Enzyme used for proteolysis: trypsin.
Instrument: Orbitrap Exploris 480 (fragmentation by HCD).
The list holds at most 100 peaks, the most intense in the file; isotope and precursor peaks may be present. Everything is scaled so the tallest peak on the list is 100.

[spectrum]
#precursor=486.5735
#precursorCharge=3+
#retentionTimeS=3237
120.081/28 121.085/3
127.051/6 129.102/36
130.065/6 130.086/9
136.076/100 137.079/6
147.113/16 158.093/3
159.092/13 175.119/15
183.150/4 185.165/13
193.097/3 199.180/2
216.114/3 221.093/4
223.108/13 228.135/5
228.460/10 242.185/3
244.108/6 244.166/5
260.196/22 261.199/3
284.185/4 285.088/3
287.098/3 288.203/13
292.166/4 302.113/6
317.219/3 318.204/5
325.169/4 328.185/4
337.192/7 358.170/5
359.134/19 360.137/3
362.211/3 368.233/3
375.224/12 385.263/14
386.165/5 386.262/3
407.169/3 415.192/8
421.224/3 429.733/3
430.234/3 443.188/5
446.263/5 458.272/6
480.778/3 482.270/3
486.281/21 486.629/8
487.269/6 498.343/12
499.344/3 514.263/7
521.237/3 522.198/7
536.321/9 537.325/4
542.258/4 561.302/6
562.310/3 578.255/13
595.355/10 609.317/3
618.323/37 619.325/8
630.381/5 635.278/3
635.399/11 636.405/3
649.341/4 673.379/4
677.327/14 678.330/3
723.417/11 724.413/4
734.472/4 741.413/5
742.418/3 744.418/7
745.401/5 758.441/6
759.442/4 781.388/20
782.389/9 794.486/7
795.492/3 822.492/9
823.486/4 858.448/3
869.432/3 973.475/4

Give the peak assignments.
147.11 → y1
260.20 → y2
375.22 → y3
561.30 → y4
618.32 → y5
781.39 → y6
292.17 → b2
521.24 → b5
578.26 → b6
677.33 → b7
129.10 → y1-H2O
130.09 → y1-NH3
242.19 → y2-H2O
287.10 → int GN[Deamidated]GG
358.17 → int KGN[Deamidated]G
359.13 → int GWD
407.17 → int YGW
522.20 → int YGWD
136.08 → imm Y
159.09 → imm W
137.08 → imm Y isotope
261.20 → y2 isotope
360.14 → int GWD isotope
562.31 → y4 isotope
619.33 → y5 isotope
678.33 → b7 isotope
782.39 → y6 isotope

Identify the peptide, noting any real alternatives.
YKGN[Deamidated]GGVYGWDLK
Posterior probability: 95%

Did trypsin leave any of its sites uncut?
1 missed, following K2.

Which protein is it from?
Dolichol-phosphate mannosyltransferase subunit 1 (DPM1, O60762), residues 148 to 160.

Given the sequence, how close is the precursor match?
Theoretical m/z = 486.5735, thus error = 0.0 ppm.